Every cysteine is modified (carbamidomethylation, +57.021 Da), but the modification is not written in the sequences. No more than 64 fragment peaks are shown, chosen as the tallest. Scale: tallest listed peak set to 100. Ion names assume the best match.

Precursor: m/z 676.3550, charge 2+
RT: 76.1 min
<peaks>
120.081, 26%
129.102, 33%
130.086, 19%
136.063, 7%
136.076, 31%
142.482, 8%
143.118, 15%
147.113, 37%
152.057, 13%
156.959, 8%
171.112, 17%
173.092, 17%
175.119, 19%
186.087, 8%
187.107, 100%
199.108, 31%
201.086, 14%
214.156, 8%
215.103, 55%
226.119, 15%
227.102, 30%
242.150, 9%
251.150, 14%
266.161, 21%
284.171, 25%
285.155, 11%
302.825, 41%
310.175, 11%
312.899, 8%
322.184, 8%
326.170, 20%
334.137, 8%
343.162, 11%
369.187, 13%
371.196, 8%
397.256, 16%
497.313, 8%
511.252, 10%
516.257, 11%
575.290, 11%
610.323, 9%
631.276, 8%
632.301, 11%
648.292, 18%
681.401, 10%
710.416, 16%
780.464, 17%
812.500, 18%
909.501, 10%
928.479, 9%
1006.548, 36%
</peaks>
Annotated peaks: 129.102 is y1-18, 130.086 is y1-17, 147.113 is y1, 187.107 is a2, 215.103 is b2, 266.161 is y2-18, 284.171 is y2, 285.155 is internal VNA, 326.170 is internal PEV, 343.162 is internal EVN, 397.256 is y3, 511.252 is internal PEVNA, 610.323 is y11-17(2+), 681.401 is y6, 780.464 is y7, 909.501 is y8
Putative peptide: DVMPEVNAVLHK
Estimated confidence: 0.99
Modifications: none
Elemental formula: C59H98N16O18S
Monoisotopic mass: 1350.6966 Da
Share of listed intensity explained: 43%
Bonds covered: 7 of 11
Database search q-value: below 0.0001
From protein: Glucose-6-phosphate isomerase (pgi, B4EYR8)
Protein positions: 115-126
Precursor neutral mass: 1350.695 Da
Order not shown by the fragments: D1-V2, M3-P4, N7-V9

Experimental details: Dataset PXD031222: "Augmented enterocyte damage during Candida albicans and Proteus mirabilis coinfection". Organisms in this study: Candida albicans and Proteus mirabilis HI4320. Sample details: strain: HI4320; medium: KBM cell culture medium; treatment: none (unconditioned medium); time: 5 h. Protein digestion was performed with trypsin. Source instrument: Q Exactive HF.